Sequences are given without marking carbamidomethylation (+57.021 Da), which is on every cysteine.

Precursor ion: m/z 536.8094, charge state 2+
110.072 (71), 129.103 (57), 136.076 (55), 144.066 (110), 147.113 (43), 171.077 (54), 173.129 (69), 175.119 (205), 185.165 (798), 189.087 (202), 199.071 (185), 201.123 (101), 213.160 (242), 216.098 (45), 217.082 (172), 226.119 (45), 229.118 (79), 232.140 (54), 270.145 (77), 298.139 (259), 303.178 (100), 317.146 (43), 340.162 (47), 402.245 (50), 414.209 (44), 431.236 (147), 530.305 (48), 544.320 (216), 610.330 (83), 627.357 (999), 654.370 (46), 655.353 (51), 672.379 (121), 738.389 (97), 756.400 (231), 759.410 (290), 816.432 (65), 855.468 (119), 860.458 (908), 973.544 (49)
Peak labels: 175.119 y1 +R; 232.140 y2 +G; 303.178 y3 +A; 431.236 y4 +Q; 544.320 y5 +L; 672.379 y6 +Q; 759.410 y7 +S; 860.458 y8 +T; 973.544 y9 +I; 213.160 b2 +VI; 414.209 y4-NH3; 655.353 y6-NH3; 185.165 a2; 171.077 int. TS-H2O; 189.087 int. TS; 216.098 int. SQ; 317.146 int. TSQ
Match: VITSQLQAGR
Estimated confidence: very strong, 99%
Chemical formula: C45H81N15O15
Calculated mass: 1071.6037 Da
Precursor mass error: +0.5 ppm
Intensity explained: 53%
Precursor neutral mass: 1071.604 Da
Residues whose order the peaks leave open: none

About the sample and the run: Species in the dataset: Spodoptera frugiperda and Trichoplusia ni. Sample conditions: strain: Sf21; material: cells; extract: tryptic peptides, high pH reversed-phase prefractionated; method: MaxQuant Andromeda peak list, HCD FTMS. Peptides were produced with trypsin as the protease. Fragment peaks have been charge-reduced to 1+ wherever their charge could be determined.